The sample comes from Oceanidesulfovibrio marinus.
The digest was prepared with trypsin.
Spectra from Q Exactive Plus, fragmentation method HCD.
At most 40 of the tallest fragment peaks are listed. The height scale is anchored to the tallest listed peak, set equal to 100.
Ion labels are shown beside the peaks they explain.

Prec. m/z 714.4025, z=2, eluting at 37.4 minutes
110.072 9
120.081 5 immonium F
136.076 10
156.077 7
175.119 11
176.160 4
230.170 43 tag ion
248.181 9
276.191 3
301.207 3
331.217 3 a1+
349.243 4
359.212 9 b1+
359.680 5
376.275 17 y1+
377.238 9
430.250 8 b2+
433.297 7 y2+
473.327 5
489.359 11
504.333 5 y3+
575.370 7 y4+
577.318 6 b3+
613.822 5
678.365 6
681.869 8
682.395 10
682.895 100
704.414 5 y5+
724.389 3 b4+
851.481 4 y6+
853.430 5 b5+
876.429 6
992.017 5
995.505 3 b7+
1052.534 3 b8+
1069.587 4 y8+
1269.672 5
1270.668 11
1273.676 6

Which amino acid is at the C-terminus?
Lysine (K).

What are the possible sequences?
#1 [TMT6plex]-EAFFEAAGK[TMT6plex]: very strong, 99%

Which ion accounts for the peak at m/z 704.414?
The ion observed at m/z 704.414 is y5+. It represents the last 5 residues (EAAGK), charge 1+.

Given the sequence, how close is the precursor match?
Referenced to the computed m/z of 714.4004, the error is +3.0 ppm.